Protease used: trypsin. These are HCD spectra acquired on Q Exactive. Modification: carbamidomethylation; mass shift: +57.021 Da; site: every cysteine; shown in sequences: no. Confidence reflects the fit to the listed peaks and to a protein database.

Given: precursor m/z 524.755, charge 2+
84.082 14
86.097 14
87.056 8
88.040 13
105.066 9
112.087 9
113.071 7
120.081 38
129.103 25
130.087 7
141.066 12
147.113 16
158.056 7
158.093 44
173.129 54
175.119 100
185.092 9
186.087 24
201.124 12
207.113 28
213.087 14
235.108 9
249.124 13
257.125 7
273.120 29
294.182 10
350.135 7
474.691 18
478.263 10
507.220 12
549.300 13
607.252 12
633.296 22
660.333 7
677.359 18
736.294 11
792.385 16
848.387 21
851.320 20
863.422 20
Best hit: NAADQATTTR (99%)
PTMs: none
Chemical formula: C40H69N15O18
Bonds covered: 6 of 9
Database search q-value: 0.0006
Neutral mass: 1047.495 Da
Order not fixed by the main ion series: N1-A2
Assignments:
mz,ion
175.12,y1
158.09,a2
186.09,b2
863.42,y8
677.36,y6
792.39,y7
88.04,D immonium
549.30,y5
478.26,y4
112.09,R-NH3 immonium
87.06,a1
257.13,b3
660.33,y6-NH3